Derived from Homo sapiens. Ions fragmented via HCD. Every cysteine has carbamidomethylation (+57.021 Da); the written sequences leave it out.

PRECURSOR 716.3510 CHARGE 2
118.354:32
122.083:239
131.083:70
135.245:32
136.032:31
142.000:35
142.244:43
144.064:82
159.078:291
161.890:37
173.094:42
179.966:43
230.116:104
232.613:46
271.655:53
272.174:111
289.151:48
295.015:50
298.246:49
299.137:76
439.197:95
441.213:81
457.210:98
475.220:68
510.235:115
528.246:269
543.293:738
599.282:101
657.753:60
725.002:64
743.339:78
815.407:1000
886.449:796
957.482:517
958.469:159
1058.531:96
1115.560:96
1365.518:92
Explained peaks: 272.17 y2 | 543.29 y5 | 815.41 y8 | 886.45 y9 | 957.48 y10 | 1058.53 y11 | 1115.56 y12 | 159.08 b2 | 230.12 b3 | 475.22 b6 | 299.14 b4-H2O | 457.21 b6-H2O | 528.25 b7-H2O | 599.28 b8-H2O | 743.34 b10-H2O | 131.08 a2 | 173.09 internal-TA
Interpretation: SAASGTAAGSQPSSPR
Match confidence: confident
Calculated monoisotopic mass: 1430.6750 Da
Precursor error: +8.7 ppm
Backbone bonds with an ion: 9 of 15
Source protein: Ubiquitin conjugation factor E4 B (UBE4B, O95155)
Location: 314-329
Order not shown by the fragments: S1-A2, G9-Q11, P12-S14, P15-R16